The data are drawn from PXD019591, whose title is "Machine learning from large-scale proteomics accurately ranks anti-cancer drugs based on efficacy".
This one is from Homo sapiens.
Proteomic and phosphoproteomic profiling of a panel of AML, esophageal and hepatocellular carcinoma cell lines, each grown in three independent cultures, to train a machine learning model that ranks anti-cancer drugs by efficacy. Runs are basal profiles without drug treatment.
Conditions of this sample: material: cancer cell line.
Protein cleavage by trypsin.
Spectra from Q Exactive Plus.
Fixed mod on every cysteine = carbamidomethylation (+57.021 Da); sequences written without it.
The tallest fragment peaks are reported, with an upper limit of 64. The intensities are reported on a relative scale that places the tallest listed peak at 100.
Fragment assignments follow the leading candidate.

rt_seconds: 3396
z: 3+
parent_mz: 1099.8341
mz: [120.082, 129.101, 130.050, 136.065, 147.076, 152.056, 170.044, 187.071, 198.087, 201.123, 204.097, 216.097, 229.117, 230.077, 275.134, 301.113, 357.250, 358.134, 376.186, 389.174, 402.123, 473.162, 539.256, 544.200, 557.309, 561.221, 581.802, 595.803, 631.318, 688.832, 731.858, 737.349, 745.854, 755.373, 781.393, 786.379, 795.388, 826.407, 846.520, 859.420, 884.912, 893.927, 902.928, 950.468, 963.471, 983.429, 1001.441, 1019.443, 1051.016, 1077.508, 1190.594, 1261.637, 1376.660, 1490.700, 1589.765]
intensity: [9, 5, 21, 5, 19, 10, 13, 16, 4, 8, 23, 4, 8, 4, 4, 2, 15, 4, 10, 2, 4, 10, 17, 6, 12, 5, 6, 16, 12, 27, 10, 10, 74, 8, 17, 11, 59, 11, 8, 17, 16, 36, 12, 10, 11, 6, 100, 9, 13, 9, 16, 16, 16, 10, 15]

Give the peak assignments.
F immonium = 120.082; y1-NH3 = 130.050; y1 = 147.076; y2-NH3 = 187.071; internal QS-H2O = 198.087; a2 = 201.123; y2 = 204.097; internal QS = 216.097; b2 = 229.117; internal DN = 230.077; y3 = 275.134; internal ADN = 301.113; internal GDNA = 358.134; b3 = 376.186; y4 = 389.174; internal DGDN = 402.123; b9++ = 539.256; y6-NH3 = 544.200; y6 = 561.221; b10++ = 595.803; b11++ = 631.318; b12++ = 688.832; b13++ = 745.854; b6 = 755.373; b14-H2O++ = 786.379; b14++ = 795.388; b7 = 826.407; b15++ = 859.420; b16-H2O++ = 893.927; b16++ = 902.928; b17-H2O++ = 950.468; b8 = 963.471; b9 = 1077.508; b10 = 1190.594; b11 = 1261.637; b12 = 1376.660; b13 = 1490.700; b14 = 1589.765

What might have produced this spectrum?
DLFLEHAHNLADNVQSISTENTTADGDNAGQ [very high]

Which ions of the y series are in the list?
y1, y2, y3, y4 and y6.

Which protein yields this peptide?
CCAAT/enhancer-binding protein gamma (CEBPG, P53567), residues 120 to 150.